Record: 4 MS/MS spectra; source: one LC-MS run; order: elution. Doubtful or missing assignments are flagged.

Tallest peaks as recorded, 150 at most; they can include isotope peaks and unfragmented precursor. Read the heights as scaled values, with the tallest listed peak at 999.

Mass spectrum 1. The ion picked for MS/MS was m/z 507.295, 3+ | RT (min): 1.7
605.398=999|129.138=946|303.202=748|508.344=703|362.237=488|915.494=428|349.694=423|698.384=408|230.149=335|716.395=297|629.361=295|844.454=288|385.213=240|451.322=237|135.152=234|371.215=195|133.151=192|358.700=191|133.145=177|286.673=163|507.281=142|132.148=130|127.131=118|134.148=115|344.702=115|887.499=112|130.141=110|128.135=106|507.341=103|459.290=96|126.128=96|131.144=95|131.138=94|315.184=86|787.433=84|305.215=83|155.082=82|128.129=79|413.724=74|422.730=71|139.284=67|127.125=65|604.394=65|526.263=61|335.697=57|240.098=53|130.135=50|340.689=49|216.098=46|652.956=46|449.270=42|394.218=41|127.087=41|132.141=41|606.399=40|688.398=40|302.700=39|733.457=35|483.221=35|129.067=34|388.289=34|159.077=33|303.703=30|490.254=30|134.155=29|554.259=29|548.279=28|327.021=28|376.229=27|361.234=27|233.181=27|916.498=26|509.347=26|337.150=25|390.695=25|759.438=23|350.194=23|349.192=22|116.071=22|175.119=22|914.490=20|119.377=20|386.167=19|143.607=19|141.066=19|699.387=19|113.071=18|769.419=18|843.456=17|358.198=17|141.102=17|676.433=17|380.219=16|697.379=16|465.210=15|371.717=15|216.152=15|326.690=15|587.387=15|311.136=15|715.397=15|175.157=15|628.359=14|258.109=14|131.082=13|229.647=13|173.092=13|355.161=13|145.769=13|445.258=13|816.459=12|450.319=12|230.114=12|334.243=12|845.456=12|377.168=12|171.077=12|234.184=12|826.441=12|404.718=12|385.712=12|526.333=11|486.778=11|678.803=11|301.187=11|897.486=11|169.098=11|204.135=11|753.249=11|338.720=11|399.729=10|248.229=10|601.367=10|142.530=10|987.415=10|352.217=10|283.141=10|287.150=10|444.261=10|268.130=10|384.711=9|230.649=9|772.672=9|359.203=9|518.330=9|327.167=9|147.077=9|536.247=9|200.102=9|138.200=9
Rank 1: (+304.21)-GPP(+15.99)GSAGAPGK(+304.21) (moderate)
Fragment annotation: 451.32 = y1; 605.40 = y3; 303.20 = y3(2+); 676.43 = y4; 338.72 = y4(2+); 733.46 = y5; 362.24 = b1; 459.29 = b2; 629.36 = b4; 716.40 = b5; 787.43 = b6; 844.45 = b7; 915.49 = b8; 587.39 = y3-18; 698.38 = b5-18; 769.42 = b6-18; 826.44 = b7-18; 897.49 = b8-18; 334.24 = a1; 601.37 = a4; 688.40 = a5; 759.44 = a6; 816.46 = a7; 887.50 = a8; 127.09 = int. PG-28; 129.07 = int. AG; 131.08 = int. SA-28; 141.07 = int. SA-18; 141.10 = int. AP-28; 155.08 = int. PG; 159.08 = int. SA; 169.10 = int. AP; 171.08 = int. P(+15.99)G; 200.10 = int. AGA; 216.10 = int. GSA; 240.10 = int. P(+15.99)GS-18; 258.11 = int. P(+15.99)GS; 268.13 = int. PP(+15.99)G; 283.14 = int. GAPG; 355.16 = int. PP(+15.99)GS; 386.17 = int. P(+15.99)GSAG; 483.22 = int. PP(+15.99)GSAG; 305.22 = whole tag; 126.13 = tag reporter; 127.13 = tag reporter; 127.13 = tag reporter; 128.13 = tag reporter; 128.14 = tag reporter; 129.14 = tag reporter; 130.14 = tag reporter; 130.14 = tag reporter; 131.14 = tag reporter; 131.14 = tag reporter; 132.14 = tag reporter; 132.15 = tag reporter; 133.15 = tag reporter; 133.15 = tag reporter; 134.15 = tag reporter; 134.16 = tag reporter; 135.15 = tag reporter; 303.70 = y3(2+)+i; 606.40 = y3+i; 699.39 = b5-18+i; 845.46 = b7+i; 916.50 = b8+i

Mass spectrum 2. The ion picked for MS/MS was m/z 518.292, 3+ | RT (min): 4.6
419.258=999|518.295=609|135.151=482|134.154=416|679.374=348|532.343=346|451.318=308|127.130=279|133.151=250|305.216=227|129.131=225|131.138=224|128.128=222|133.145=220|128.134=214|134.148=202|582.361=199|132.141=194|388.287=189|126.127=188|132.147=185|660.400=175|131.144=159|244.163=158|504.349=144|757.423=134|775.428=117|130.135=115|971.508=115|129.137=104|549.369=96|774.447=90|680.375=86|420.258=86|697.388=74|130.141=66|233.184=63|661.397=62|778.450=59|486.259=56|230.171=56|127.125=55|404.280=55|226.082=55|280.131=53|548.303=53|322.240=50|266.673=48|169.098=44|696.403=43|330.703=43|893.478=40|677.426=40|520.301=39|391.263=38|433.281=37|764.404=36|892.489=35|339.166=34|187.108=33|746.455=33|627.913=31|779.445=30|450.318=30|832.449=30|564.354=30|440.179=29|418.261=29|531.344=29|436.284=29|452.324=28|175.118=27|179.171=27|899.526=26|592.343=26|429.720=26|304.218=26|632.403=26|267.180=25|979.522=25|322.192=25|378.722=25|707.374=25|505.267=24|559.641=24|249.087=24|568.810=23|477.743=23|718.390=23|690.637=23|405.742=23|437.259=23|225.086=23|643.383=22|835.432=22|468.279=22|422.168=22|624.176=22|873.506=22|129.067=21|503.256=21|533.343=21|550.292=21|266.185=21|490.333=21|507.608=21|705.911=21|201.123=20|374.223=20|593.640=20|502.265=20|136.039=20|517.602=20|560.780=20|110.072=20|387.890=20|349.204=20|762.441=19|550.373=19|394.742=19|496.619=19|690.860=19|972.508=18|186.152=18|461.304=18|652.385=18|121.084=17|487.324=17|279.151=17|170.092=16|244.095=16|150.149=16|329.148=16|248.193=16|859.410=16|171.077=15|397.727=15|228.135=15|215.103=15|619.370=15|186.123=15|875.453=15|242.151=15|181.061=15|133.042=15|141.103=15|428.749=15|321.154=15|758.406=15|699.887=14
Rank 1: (+304.21)-NLQN(-17.03)VDMK(+304.21) (moderate)
Fragment annotation: 451.32 = y1; 582.36 = y2; 697.39 = y3; 349.20 = y3(2+); 893.48 = y5; 419.26 = b1; 532.34 = b2; 660.40 = b3; 757.42 = b4; 971.51 = b6; 564.35 = y2-18; 679.37 = y3-18; 778.45 = y4-18; 875.45 = y5-18; 502.27 = y6-18(2+); 643.38 = b3-17; 391.26 = a1; 504.35 = a2; 632.40 = a3; 518.30 = precursor(3+); 187.11 = int. VD-28; 215.10 = int. VD; 226.08 = int. QN(-17.03); 242.15 = int. LQ; 339.17 = int. LQN(-17.03); 440.18 = int. QN(-17.03)VD; 305.22 = whole tag; 126.13 = tag reporter; 127.13 = tag reporter; 127.13 = tag reporter; 128.13 = tag reporter; 128.13 = tag reporter; 129.13 = tag reporter; 129.14 = tag reporter; 130.14 = tag reporter; 130.14 = tag reporter; 131.14 = tag reporter; 131.14 = tag reporter; 132.14 = tag reporter; 132.15 = tag reporter; 133.15 = tag reporter; 133.15 = tag reporter; 134.15 = tag reporter; 134.15 = tag reporter; 135.15 = tag reporter; 420.26 = b1+i; 452.32 = y1+i; 533.34 = b2+i; 680.38 = y3-18+i; 972.51 = b6+i

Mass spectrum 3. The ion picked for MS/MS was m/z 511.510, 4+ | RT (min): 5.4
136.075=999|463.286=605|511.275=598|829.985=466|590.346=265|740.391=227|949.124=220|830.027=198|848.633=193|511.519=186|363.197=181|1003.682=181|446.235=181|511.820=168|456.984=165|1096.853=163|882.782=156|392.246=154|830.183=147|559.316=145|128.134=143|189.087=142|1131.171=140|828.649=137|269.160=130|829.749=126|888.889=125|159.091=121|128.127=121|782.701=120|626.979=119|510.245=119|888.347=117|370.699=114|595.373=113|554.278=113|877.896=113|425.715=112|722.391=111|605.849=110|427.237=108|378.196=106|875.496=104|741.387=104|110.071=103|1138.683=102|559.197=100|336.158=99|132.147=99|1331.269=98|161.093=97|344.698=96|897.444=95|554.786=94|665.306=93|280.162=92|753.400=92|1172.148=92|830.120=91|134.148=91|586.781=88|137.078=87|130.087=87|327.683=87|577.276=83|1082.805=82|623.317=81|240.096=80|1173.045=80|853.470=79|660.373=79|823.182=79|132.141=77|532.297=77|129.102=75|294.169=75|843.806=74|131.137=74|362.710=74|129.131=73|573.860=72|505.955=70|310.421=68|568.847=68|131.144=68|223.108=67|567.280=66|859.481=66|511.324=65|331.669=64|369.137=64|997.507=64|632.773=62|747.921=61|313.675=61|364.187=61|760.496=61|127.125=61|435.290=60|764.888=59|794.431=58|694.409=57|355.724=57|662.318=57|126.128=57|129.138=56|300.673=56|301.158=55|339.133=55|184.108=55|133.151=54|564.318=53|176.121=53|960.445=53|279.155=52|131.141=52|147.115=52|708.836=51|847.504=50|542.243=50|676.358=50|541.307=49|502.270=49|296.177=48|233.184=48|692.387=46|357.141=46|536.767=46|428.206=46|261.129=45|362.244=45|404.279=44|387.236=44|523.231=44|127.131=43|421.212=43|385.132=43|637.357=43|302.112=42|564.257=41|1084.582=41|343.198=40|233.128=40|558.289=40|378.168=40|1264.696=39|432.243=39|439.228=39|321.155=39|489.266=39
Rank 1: (+304.21)-SAYGGLQTSSYLM(+15.99)STR picked at isotope +1 (very high)
Theoretical neutral mass: 2041.0111 Da
Intensity explained: 28%
Order not shown by the fragments: Q7-T8, S9-Y11, L12-M13, S14-R16
Fragment annotation: 363.20 = y3; 623.32 = y5; 960.45 = y8; 708.84 = y13(2+); 392.25 = b1; 463.29 = b2; 740.39 = b5; 853.47 = b6; 446.24 = y4-64; 559.32 = y5-64; 428.21 = y7-18(2+); 722.39 = b5-18; 435.29 = a2; 343.20 = int. LQT; 364.19 = int. SYL; 136.08 = imm Y; 126.13 = tag reporter; 127.13 = tag reporter; 127.13 = tag reporter; 128.13 = tag reporter; 128.13 = tag reporter; 129.13 = tag reporter; 129.14 = tag reporter; 131.14 = tag reporter; 131.14 = tag reporter; 131.14 = tag reporter; 132.14 = tag reporter; 132.15 = tag reporter; 133.15 = tag reporter; 134.15 = tag reporter; 137.08 = imm Y+i

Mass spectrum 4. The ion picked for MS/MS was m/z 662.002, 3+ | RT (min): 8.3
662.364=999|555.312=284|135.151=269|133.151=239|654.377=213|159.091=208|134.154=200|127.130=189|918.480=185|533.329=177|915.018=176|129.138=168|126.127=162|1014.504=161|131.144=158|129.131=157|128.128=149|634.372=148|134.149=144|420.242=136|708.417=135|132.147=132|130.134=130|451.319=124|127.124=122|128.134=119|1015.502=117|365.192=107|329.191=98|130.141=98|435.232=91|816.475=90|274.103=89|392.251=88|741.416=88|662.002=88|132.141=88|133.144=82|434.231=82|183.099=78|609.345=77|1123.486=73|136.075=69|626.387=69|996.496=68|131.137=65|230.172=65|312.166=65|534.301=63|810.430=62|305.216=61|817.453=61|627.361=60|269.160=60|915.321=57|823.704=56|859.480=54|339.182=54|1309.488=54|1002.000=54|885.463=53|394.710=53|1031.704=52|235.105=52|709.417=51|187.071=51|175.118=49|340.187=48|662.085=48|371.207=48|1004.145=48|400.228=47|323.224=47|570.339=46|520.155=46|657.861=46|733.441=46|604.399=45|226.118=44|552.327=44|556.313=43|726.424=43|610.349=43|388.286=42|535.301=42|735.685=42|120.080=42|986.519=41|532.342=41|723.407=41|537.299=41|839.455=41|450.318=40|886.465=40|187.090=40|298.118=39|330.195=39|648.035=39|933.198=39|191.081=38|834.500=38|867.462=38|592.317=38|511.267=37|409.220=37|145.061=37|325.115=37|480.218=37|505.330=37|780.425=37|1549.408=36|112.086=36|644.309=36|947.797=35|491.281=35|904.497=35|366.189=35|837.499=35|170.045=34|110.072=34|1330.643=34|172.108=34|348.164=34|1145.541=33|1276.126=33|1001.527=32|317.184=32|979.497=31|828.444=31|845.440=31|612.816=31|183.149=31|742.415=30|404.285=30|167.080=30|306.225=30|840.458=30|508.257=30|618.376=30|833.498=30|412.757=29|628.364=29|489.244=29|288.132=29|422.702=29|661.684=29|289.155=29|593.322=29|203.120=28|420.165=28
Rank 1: unknown

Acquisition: The sample comes from Homo sapiens. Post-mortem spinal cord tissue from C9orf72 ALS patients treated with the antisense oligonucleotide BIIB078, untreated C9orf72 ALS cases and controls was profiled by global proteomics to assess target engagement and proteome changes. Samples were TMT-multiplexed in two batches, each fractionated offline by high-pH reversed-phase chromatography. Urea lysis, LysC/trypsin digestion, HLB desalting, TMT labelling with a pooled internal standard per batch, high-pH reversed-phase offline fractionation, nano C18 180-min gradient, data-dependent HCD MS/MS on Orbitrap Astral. Sample conditions: run type: fraction series; material: spinal cord tissue; extract: high-pH reversed-phase peptide fraction; fraction: 86. The protease here was trypsin. MS2 spectra: HCD, acquired on Orbitrap Astral.